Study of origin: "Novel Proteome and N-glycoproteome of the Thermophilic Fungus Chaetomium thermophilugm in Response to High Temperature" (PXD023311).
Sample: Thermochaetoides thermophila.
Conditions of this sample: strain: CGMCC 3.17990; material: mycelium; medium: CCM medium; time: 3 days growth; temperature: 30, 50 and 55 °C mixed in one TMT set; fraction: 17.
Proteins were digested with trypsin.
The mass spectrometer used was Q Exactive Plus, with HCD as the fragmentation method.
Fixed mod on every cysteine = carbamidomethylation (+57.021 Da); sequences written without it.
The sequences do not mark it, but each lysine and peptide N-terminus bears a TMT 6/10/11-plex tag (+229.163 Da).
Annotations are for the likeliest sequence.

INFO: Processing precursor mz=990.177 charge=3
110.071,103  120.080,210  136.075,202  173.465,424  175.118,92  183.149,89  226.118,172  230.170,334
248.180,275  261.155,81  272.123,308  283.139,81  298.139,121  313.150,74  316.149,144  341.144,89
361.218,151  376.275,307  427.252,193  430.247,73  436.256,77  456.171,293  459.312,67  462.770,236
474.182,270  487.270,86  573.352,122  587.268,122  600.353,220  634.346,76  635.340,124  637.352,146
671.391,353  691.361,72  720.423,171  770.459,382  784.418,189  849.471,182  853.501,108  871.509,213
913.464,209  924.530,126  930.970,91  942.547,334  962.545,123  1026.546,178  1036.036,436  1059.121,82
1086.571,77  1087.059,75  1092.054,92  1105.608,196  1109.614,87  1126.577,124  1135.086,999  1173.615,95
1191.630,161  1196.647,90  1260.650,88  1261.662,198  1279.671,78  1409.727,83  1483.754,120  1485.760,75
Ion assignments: immonium F at 120.080 | immonium Y at 136.075 | whole tag at 230.170 | int GPQ at 283.139 | int PQS at 313.150 | y(1) at 376.275 | b(2) at 430.247 | y(2)-CH4SO at 459.312 | b(3) at 487.270 | y(3)-CH4SO at 573.352 | b(4) at 600.353 | y(3) at 637.352 | b(5) at 671.391 | y(4)-CH4SO at 720.423 | b(6) at 770.459 | y(4) at 784.418 | b(7)-H2O at 853.501 | b(7) at 871.509 | y(5) at 913.464 | b(8)-H2O at 924.530 | b(8) at 942.547 | y(6)-CH4SO at 962.545 | y(6) at 1026.546 | b(9) at 1105.608 | y(7)-CH4SO at 1109.614 | y(7) at 1173.615 | y(8)-CH4SO at 1196.647 | y(8) at 1260.650 | b(11)-H2O at 1261.662 | b(11) at 1279.671 | b(13) at 1483.754 | y(10) at 1485.760
ID: AEGIAVTAYSSFGPQSFLEFNM(ox)K, secure, 99%
Modified residues: oxidation on M22
Monoisotopic mass: 2967.5094 Da
Matched intensity: 47%
Cleavages seen: 17 of 22
Source protein: NAD(P)H-dependent D-xylose reductase-like protein (CTHT_0056950, G0SCE7)
Residues: 209-231
Protein's organism: Chaetomium thermophilum
Observed mass: 2967.509 Da